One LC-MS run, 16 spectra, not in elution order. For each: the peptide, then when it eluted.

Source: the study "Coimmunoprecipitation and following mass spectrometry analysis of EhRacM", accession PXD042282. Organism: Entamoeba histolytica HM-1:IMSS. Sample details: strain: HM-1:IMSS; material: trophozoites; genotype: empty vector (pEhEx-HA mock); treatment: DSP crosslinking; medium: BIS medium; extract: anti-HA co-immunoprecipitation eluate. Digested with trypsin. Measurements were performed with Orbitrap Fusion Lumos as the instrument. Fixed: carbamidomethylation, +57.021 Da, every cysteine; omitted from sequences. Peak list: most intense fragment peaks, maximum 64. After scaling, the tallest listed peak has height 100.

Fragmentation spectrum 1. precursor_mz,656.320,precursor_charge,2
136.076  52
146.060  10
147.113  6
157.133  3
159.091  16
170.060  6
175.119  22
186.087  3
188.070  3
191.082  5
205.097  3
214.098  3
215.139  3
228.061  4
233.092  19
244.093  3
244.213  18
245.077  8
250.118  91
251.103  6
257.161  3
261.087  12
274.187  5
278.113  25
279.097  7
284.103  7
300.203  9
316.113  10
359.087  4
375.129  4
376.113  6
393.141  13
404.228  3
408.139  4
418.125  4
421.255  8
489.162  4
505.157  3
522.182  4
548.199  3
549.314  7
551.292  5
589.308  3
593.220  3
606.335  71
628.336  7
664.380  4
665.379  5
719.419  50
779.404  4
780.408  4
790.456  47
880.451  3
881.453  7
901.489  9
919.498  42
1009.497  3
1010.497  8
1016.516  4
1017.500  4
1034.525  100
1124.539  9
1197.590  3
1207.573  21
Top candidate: NYDEALGQFVR
Confidence: 0.99
Marked peaks:
175.119: y1
274.187: y2
421.255: y3
549.314: y4
606.335: y5
719.419: y6
790.456: y7
919.498: y8
1034.525: y9
1197.590: y10
278.113: b2
393.141: b3
522.182: b4
593.220: b5
257.161: y2-17
404.228: y3-17
589.308: y5-17
901.489: y8-18
1016.516: y9-18
1017.500: y9-17
261.087: b2-17
375.129: b3-18
376.113: b3-17
505.157: b4-17
250.118: a2
186.087: int(GQ)
245.077: int(DE)
251.103: int(YD-28)
279.097: int(YD)
316.113: int(DEA)
408.139: int(YDE)
136.076: immonium Y
Looks chimeric with: WNETDLTQFR/2 at m/z 655.31, with y4 551.292, y5 664.380, y6 779.404, y7 880.451, y8 1009.497
Retention time: 63.0 min

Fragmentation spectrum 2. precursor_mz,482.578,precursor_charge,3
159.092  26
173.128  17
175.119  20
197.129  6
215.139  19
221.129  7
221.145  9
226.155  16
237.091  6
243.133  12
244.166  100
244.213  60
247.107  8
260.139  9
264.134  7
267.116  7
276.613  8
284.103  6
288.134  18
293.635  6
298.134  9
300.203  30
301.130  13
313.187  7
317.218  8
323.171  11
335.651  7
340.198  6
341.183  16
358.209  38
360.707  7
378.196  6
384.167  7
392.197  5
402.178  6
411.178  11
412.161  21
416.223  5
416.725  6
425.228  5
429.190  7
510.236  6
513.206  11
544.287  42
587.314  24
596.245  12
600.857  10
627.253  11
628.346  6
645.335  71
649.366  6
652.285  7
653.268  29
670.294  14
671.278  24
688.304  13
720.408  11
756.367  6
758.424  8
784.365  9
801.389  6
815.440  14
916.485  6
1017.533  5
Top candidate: QYHTTGLTWNPK
Confidence: 0.99
Marked peaks:
244.166: y2
358.209: y3
544.287: y4
645.335: y5
323.171: y5(2+)
758.424: y6
815.440: y7
916.485: y8
1017.533: y9
429.190: b3
688.304: b6
801.389: b7
226.155: y2-18
340.198: y3-18
341.183: y3-17
411.178: b3-18
412.161: b3-17
513.206: b4-17
670.294: b6-18
671.278: b6-17
335.651: b6-18(2+)
784.365: b7-17
392.197: b7-18(2+)
264.134: a2
197.129: int(LT-18)
215.139: int(LT)
260.139: int(TW-28)
288.134: int(TW)
301.130: int(YH)
384.167: int(YHT-18)
402.178: int(YHT)
159.092: immonium W
Retention time: 46.3 min

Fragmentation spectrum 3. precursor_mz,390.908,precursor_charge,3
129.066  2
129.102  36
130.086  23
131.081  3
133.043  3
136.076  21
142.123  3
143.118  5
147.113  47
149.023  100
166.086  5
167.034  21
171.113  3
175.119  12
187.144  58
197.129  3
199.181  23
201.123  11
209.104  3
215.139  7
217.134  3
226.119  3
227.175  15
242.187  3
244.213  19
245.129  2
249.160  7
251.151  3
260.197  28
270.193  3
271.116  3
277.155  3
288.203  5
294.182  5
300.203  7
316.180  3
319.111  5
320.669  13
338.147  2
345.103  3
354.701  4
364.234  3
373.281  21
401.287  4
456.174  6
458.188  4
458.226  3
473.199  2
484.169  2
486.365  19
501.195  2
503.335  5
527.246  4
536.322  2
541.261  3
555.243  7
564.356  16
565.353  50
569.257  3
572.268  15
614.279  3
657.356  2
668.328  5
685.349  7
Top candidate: VKDDNLLLIK
Confidence: 0.99
Marked peaks:
147.113: y1
260.197: y2
373.281: y3
187.144: y3(2+)
486.365: y4
536.322: y9(2+)
458.226: b4
572.268: b5
685.349: b6
129.102: y1-18
130.086: y1-17
242.187: y2-18
555.243: b5-17
668.328: b6-17
657.356: a6
345.103: int(DDN)
458.188: int(DDNL)
473.199: int(KDDN)
Retention time: 53.9 min

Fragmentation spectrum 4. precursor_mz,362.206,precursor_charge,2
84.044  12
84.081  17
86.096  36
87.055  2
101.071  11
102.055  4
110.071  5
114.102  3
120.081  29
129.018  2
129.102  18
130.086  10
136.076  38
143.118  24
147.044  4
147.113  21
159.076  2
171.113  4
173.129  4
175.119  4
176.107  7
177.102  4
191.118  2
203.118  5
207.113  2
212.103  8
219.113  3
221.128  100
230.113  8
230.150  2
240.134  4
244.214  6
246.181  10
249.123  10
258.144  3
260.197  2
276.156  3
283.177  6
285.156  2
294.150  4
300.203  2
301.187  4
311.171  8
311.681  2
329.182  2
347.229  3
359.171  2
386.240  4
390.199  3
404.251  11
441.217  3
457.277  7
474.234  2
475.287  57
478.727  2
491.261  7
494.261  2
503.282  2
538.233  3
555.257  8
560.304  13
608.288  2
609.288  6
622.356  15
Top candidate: TFAGTVK
Confidence: 0.99
Marked peaks:
147.113: y1
246.181: y2
347.229: y3
404.251: y4
475.287: y5
622.356: y6
311.681: y6(2+)
249.123: b2
129.102: y1-18
130.086: y1-17
386.240: y4-18
457.277: y5-18
359.171: b4-18
221.128: a2
159.076: int(GT)
191.118: int(FA-28)
212.103: int(AGT-18)
219.113: int(FA)
230.113: int(AGT)
240.134: int(GTV-18)
258.144: int(GTV)
329.182: int(AGTV)
84.081: immonium K-17
120.081: immonium F
Retention time: 27.6 min

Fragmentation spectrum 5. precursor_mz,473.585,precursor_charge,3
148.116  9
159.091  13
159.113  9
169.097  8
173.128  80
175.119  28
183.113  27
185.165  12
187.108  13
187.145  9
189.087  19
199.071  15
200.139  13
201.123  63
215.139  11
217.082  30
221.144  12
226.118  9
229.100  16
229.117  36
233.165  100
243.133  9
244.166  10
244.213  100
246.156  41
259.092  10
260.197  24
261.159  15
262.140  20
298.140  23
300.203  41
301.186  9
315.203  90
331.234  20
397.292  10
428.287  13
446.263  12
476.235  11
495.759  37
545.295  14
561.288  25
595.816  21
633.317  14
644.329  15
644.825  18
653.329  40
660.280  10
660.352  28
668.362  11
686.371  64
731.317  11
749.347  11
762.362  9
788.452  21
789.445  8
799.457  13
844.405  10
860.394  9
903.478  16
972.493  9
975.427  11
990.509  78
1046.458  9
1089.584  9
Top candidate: IDTVSDKVDDALK
Confidence: 0.99
Marked peaks:
260.197: y2
331.234: y3
446.263: y4
561.288: y5
660.352: y6
788.452: y7
903.478: y8
990.509: y9
495.759: y9(2+)
1089.584: y10
545.295: y10(2+)
595.816: y11(2+)
653.329: y12(2+)
229.117: b2
972.493: y9-18
644.329: y12-18(2+)
201.123: a2
644.825: y12-18(2+) isotope
Retention time: 47.4 min

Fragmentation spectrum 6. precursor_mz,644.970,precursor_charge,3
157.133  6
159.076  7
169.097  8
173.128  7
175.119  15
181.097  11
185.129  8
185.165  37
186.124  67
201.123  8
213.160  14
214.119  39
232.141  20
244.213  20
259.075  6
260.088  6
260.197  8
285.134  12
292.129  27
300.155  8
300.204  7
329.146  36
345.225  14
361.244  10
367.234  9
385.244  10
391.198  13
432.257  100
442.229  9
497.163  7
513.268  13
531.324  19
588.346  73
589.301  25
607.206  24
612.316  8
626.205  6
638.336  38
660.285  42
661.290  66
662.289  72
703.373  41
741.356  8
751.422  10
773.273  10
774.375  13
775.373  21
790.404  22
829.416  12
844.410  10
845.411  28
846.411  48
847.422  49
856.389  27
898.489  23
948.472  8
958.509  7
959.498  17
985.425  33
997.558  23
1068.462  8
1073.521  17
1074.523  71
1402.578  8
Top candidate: VIFHDEDETGSDGVSIGR
Confidence: 0.99
Marked peaks:
175.119: y1
232.141: y2
345.225: y3
432.257: y4
531.324: y5
588.346: y6
703.373: y7
790.404: y8
847.422: y9
948.472: y10
661.290: y13(2+)
213.160: b2
612.316: b5
741.356: b6
856.389: b7
985.425: b8
1402.578: b13
829.416: y9-18
1068.462: b9-18
185.165: a2
159.076: int(TG)
173.128: int(SI-28)
201.123: int(SI)
260.088: int(GSD)
285.134: int(FH)
497.163: int(HDED)
Looks chimeric with: YQVFLPHTAGR/2 at m/z 644.84, with b2 292.129, b3 391.198, y6 638.336, y7 751.422, y8 898.489, y9 997.558
Retention time: 50.3 min

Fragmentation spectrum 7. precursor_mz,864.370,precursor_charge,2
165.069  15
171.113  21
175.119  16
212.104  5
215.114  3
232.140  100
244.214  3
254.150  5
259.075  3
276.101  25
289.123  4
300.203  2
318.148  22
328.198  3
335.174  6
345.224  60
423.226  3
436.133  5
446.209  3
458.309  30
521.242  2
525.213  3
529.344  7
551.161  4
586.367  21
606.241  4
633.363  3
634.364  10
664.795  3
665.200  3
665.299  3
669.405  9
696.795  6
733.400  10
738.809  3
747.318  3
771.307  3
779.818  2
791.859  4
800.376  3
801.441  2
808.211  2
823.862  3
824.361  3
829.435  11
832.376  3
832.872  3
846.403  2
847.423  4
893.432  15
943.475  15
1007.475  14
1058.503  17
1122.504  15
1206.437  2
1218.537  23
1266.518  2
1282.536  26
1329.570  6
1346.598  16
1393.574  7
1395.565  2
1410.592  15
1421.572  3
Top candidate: GIM(ox)QCDNCM(ox)GAIIGR
Confidence: 0.99
Marked peaks:
175.119: y1
232.140: y2
345.224: y3
458.309: y4
529.344: y5
586.367: y6
733.400: y7
893.432: y8
1007.475: y9
1122.504: y10
1282.536: y11
1410.592: y12
171.113: b2
318.148: b3
446.209: b4
606.241: b5
215.114: y2-17
328.198: y3-17
669.405: y7-64
829.435: y8-64
943.475: y9-64
1058.503: y10-64
1218.537: y11-64
1346.598: y12-64
1393.574: y12-17
696.795: y12-18(2+)
254.150: b3-64
771.307: b7-64
1206.437: b11-64
832.376: precursor-64(2+)
276.101: int(M(ox)Q)
436.133: int(M(ox)QC)
551.161: int(M(ox)QCD)
832.872: precursor-64(2+) isotope
Retention time: 43.1 min

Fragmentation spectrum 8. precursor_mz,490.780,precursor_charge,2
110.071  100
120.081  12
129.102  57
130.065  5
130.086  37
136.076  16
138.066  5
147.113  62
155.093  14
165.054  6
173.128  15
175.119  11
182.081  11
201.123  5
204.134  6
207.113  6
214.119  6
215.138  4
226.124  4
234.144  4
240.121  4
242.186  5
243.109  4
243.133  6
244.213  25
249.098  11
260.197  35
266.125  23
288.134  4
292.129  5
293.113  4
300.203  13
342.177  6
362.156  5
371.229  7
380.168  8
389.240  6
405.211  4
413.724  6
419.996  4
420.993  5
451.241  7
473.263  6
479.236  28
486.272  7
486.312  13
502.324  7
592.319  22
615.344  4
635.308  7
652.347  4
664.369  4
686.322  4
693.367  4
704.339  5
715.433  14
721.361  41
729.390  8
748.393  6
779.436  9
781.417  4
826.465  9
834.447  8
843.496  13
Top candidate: HQNVLELK
Confidence: 0.99
Marked peaks:
147.113: y1
260.197: y2
389.240: y3
502.324: y4
715.433: y6
843.496: y7
266.125: b2
380.168: b3
479.236: b4
240.121: b4(2+)
592.319: b5
721.361: b6
834.447: b7
129.102: y1-18
130.086: y1-17
242.186: y2-18
371.229: y3-18
826.465: y7-17
249.098: b2-17
362.156: b3-18
704.339: b6-17
451.241: a4
693.367: a6
214.119: int(NV)
215.138: int(LE-28)
243.109: int(QN)
243.133: int(LE)
342.177: int(QNV)
110.071: immonium H
Retention time: 36.5 min

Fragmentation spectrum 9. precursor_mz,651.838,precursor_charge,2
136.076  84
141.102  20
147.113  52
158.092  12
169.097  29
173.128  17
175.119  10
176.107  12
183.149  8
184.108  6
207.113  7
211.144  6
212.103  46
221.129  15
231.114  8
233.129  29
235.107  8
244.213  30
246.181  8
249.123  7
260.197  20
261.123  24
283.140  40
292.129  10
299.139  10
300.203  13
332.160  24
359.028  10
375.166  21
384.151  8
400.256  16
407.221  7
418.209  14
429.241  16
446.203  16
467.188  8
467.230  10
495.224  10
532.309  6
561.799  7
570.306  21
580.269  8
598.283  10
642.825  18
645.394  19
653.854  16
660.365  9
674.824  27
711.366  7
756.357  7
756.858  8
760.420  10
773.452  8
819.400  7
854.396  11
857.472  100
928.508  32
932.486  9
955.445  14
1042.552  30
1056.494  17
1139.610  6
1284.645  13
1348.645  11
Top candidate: YPNAPDGNTIIK
Confidence: 0.99
Marked peaks:
147.113: y1
260.197: y2
645.394: y6
760.420: y7
857.472: y8
429.241: y8(2+)
928.508: y9
1042.552: y10
1139.610: y11
570.306: y11(2+)
261.123: b2
375.166: b3
446.203: b4
561.799: y11-17(2+)
233.129: a2
418.209: a4
141.102: int(AP-28)
169.097: int(AP)
184.108: int(PN-28)
212.103: int(PN)
283.140: int(PNA)
384.151: int(PDGN)
598.283: int(PDGNTI)
136.076: immonium Y
Retention time: 47.4 min

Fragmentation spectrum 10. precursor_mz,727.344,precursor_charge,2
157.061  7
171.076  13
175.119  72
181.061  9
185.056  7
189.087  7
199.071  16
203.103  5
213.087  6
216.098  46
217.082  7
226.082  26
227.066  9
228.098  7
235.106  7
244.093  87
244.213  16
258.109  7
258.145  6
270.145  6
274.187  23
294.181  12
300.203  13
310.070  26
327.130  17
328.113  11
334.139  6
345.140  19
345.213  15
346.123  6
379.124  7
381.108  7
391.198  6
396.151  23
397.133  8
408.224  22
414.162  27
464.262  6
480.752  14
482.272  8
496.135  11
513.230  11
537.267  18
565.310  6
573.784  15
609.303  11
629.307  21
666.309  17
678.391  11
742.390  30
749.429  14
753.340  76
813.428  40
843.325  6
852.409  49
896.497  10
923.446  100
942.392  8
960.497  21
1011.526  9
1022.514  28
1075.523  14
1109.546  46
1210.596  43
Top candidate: NETSVAVSEENFK
Confidence: 0.99
Marked peaks:
294.181: y2
408.224: y3
537.267: y4
666.309: y5
753.340: y6
852.409: y7
923.446: y8
1022.514: y9
1109.546: y10
1210.596: y11
244.093: b2
345.140: b3
391.198: y3-17
226.082: b2-18
227.066: b2-17
327.130: b3-18
328.113: b3-17
414.162: b4-18
513.230: b5-18
216.098: a2
171.076: int(TS-18)
189.087: int(TS)
199.071: int(SE-18)
217.082: int(SE)
258.145: int(SVA)
346.123: int(SEE)
Retention time: 44.8 min

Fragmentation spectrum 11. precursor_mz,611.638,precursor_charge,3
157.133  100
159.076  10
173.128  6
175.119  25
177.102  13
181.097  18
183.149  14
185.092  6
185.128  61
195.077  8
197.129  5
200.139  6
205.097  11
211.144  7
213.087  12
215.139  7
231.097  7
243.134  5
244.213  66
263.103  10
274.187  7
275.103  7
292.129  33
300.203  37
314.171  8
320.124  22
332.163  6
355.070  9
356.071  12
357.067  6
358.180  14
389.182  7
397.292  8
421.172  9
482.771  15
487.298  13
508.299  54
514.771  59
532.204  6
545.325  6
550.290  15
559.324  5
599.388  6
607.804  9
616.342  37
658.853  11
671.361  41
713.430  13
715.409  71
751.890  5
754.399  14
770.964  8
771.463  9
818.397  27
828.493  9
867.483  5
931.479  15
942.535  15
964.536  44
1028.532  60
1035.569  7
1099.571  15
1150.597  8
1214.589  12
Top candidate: ALETGFDAPLM(ox)YPHVR
Confidence: 0.99
Marked peaks:
175.119: y1
274.187: y2
508.299: y4
671.361: y5
818.397: y6
931.479: y7
1028.532: y8
514.771: y8(2+)
1099.571: y9
550.290: y9(2+)
1214.589: y10
607.804: y10(2+)
185.128: b2
314.171: b3
754.399: y6-64
867.483: y7-64
964.536: y8-64
482.771: y8-64(2+)
1035.569: y9-64
1150.597: y10-64
157.133: a2
159.076: int(TG)
177.102: int(GF-28)
183.149: int(PL-28)
205.097: int(GF)
211.144: int(PL)
213.087: int(ET-18)
215.139: int(LE-28)
231.097: int(ET)
243.134: int(LE)
263.103: int(FD)
320.124: int(GFD)
358.180: int(PLM(ox))
421.172: int(TGFD)
Retention time: 63.0 min

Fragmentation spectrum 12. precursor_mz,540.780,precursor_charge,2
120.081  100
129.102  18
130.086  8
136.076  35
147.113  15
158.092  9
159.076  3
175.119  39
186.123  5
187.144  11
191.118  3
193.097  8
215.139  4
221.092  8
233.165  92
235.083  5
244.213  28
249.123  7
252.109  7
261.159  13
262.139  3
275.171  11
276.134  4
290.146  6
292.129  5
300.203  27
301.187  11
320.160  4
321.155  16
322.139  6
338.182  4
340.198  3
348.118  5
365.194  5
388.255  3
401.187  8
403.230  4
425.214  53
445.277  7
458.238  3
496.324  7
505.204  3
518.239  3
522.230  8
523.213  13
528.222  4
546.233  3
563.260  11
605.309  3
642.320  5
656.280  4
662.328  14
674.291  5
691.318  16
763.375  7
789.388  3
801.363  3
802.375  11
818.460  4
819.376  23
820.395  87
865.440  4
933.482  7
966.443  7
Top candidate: FIGTGCGIGAK
Confidence: 0.99
Marked peaks:
147.113: y1
275.171: y3
388.255: y4
445.277: y5
605.309: y6
662.328: y7
763.375: y8
820.395: y9
933.482: y10
261.159: b2
129.102: y1-18
130.086: y1-17
458.238: b5-18
233.165: a2
159.076: int(GT)
120.081: immonium F
Retention time: 43.0 min

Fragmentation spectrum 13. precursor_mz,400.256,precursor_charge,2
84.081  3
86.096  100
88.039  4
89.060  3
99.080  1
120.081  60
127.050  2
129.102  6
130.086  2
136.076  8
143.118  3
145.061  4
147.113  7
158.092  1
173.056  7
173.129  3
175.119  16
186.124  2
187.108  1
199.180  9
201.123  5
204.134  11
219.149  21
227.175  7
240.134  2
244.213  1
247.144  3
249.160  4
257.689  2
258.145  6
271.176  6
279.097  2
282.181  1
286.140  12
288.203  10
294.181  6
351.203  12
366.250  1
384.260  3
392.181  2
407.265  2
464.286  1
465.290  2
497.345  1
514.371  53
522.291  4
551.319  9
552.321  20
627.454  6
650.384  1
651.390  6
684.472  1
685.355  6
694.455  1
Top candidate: DGLILIR
Confidence: 0.95
Marked peaks:
175.119: y1
288.203: y2
514.371: y4
257.689: y4(2+)
627.454: y5
684.472: y6
173.056: b2
286.140: b3
158.092: y1-17
271.176: y2-17
384.260: y3-17
497.345: y4-17
88.039: a1
145.061: a2
258.145: a3
199.180: int(LI-28)
227.175: int(LI)
86.096: immonium L/I
Looks chimeric with: FVSLFGK/2 at m/z 399.23, with y1 147.113, y2 204.134, b2 247.144, y3 351.203, y4 464.286, y5 551.319, y6 650.384
Retention time: 63.1 min

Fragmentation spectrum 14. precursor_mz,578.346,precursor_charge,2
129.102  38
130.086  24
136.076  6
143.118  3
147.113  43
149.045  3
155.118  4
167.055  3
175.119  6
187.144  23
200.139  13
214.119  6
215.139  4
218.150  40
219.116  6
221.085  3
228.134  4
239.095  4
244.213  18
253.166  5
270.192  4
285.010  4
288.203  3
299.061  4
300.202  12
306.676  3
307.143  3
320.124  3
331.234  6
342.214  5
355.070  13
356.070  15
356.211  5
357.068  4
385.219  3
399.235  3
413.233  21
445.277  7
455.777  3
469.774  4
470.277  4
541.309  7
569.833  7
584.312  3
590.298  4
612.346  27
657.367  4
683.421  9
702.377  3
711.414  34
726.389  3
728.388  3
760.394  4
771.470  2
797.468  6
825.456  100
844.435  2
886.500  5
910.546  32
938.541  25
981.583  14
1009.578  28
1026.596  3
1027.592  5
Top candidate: IRDGVAVNIAK
Confidence: 0.99
Marked peaks:
147.113: y1
218.150: y2
331.234: y3
445.277: y4
771.470: y8
886.500: y9
270.192: b2
385.219: b3
541.309: b5
612.346: b6
306.676: b6(2+)
711.414: b7
356.211: b7(2+)
825.456: b8
413.233: b8(2+)
938.541: b9
469.774: b9(2+)
1009.578: b10
129.102: y1-18
130.086: y1-17
200.139: y2-18
253.166: b2-17
683.421: a7
797.468: a8
910.546: a9
981.583: a10
569.833: precursor-17(2+)
214.119: int(VN)
228.134: int(NI)
470.277: b9(2+) isotope
Retention time: 37.9 min

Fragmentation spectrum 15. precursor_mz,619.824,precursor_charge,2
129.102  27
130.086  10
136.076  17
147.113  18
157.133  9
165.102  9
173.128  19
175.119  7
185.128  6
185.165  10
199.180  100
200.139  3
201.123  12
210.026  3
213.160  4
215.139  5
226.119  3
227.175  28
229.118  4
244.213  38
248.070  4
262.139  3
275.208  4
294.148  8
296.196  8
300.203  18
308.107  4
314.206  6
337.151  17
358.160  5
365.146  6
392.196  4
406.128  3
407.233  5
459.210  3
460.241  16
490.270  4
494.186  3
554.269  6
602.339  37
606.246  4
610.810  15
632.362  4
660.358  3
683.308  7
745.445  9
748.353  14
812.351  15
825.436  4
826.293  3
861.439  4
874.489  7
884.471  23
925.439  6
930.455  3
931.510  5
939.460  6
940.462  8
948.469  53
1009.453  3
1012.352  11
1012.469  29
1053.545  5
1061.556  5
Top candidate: IISIEEM(ox)IM(ox)K
Confidence: 0.99
Marked peaks:
147.113: y1
294.148: y2
407.233: y3
554.269: y4
683.308: y5
812.351: y6
925.439: y7
1012.469: y8
227.175: b2
314.206: b3
129.102: y1-18
130.086: y1-17
490.270: y4-64
748.353: y6-64
861.439: y7-64
948.469: y8-64
1061.556: y9-64
296.196: b3-18
199.180: a2
610.810: precursor-18(2+)
406.128: int(EEM(ox))
459.210: int(SIEE)
Retention time: 55.4 min

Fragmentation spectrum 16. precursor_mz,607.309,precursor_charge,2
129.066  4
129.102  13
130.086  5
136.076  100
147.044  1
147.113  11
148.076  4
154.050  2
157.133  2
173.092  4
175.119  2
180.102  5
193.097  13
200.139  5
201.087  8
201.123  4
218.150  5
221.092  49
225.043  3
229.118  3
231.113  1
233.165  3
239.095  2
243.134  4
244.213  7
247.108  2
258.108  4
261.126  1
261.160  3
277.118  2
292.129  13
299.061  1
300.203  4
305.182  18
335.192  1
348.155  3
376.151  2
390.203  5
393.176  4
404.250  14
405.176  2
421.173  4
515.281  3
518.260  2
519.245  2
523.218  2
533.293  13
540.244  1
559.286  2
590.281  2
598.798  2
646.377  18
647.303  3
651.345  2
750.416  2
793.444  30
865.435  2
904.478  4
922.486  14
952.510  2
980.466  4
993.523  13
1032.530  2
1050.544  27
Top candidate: YGAEFLEVSAK
Confidence: 0.99
Marked peaks:
147.113: y1
218.150: y2
305.182: y3
404.250: y4
533.293: y5
646.377: y6
793.444: y7
922.486: y8
993.523: y9
1050.544: y10
221.092: b2
292.129: b3
421.173: b4
129.102: y1-18
130.086: y1-17
200.139: y2-18
201.123: y2-17
515.281: y5-18
904.478: y8-18
1032.530: y10-18
193.097: a2
393.176: a4
598.798: precursor-17(2+)
129.066: int(GA)
173.092: int(AE-28)
201.087: int(AE)
229.118: int(EV)
233.165: int(FL-28)
243.134: int(LE)
258.108: int(GAE)
261.160: int(FL)
277.118: int(EF)
348.155: int(AEF)
390.203: int(EFL)
405.176: int(GAEF)
519.245: int(EFLE)
136.076: immonium Y
Retention time: 59.8 min